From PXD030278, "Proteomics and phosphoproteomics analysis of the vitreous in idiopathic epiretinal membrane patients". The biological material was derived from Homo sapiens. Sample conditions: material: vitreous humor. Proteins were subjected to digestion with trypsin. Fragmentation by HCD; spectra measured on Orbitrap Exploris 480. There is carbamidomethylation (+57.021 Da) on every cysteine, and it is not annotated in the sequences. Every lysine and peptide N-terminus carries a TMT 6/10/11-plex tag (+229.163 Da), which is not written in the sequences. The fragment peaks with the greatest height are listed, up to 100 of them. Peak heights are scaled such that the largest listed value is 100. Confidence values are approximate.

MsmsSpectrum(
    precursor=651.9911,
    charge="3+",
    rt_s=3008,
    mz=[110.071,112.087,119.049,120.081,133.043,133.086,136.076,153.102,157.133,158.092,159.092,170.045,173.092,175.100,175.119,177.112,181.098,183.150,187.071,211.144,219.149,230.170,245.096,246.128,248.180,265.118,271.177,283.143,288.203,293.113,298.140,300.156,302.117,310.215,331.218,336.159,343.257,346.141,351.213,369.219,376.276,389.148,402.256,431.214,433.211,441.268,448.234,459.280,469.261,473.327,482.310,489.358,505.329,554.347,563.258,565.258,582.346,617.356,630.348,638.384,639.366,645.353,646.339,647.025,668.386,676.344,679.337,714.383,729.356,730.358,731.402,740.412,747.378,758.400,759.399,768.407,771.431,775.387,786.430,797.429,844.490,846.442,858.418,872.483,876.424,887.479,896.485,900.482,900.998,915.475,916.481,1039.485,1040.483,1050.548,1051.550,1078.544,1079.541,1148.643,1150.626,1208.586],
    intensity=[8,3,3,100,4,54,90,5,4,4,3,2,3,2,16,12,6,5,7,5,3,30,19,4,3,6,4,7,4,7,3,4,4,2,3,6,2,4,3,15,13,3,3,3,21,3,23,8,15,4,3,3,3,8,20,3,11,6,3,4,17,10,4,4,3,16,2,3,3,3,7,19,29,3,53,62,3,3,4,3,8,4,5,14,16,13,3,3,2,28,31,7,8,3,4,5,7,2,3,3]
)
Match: E[Dehydrated]QLGEFYEALDCLR
Conf.: 0.90
Modifications: dehydration on E1
Chemical formula: C84[13C]4H133N20[15N]O27S
Precursor error: +0.5 ppm
Matched intensity: 60%
Bond coverage: 12 of 13
Stretches of unproven order: E1-Q2
Interpreted peaks: 112.09 is Imm-R-NH3, 120.08 is Imm-F, 133.04 is Imm-C(cam), 136.08 is Imm-Y, 158.09 is y1-NH3, 175.12 is y1, 187.07 is int GE, 230.17 is whole tag, 265.12 is int YE-CO, 271.18 is y2-NH3, 288.20 is y2, 293.11 is int YE, 300.16 is int LGE, 389.15 is int LDC, 441.27 is a2, 448.23 is y3, 469.26 is b2, 554.35 is a3, 563.26 is y4, 582.35 is b3, 639.37 is b4, 676.34 is y5, 730.36 is y6-NH3, 740.41 is a5, 747.38 is y6, 768.41 is b5, 858.42 is y7-H2O, 876.42 is y7, 887.48 is a6, 915.48 is b6, 916.48 is b6 isotope, 1039.49 is y8, 1040.48 is y8 isotope, 1050.55 is a7, 1051.55 is a7 isotope, 1078.54 is b7